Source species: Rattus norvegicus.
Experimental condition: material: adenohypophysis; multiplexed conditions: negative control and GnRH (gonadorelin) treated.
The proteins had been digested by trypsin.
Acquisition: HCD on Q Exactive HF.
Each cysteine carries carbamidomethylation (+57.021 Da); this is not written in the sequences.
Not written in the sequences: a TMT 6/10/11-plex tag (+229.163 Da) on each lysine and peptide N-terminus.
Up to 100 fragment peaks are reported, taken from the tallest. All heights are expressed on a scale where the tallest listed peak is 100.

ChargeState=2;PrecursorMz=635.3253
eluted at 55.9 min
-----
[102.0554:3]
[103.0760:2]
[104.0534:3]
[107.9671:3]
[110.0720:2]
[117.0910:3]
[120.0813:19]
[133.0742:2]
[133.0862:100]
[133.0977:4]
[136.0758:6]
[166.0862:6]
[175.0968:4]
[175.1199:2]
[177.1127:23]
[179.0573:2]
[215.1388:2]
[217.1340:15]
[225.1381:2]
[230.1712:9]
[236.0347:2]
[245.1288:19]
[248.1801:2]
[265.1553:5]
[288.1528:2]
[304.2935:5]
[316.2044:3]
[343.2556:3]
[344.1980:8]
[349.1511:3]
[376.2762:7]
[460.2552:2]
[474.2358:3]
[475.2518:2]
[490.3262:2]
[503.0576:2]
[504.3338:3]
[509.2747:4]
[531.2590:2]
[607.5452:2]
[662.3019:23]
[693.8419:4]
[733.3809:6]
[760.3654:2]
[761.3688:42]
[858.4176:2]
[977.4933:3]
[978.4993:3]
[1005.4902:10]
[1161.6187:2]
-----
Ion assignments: {"y1": 166.0862, "y2": 265.1553, "y4": 509.2747, "b2": 474.2358, "b3": 531.2590, "b4": 662.3019, "b5": 761.3688, "b6": 858.4176, "b7": 1005.4902, "a7": 977.4933, "int(VPF)": 344.1980, "Imm-E": 102.0554, "Imm-M": 104.0534, "Imm-F": 120.0813, "whole tag": 230.1712}
Proposed sequence: EDGMVPFVF
Probability: 99%
Also possible: none
Mods: only the fixed ones; Chemical formula: C57[13C]4H89N10[15N]O16S; Monoisotopic mass: 1268.6314 Da; Precursor error: +3.7 ppm; Bond coverage: 7 of 8; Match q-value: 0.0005; Measured neutral mass: 1268.636 Da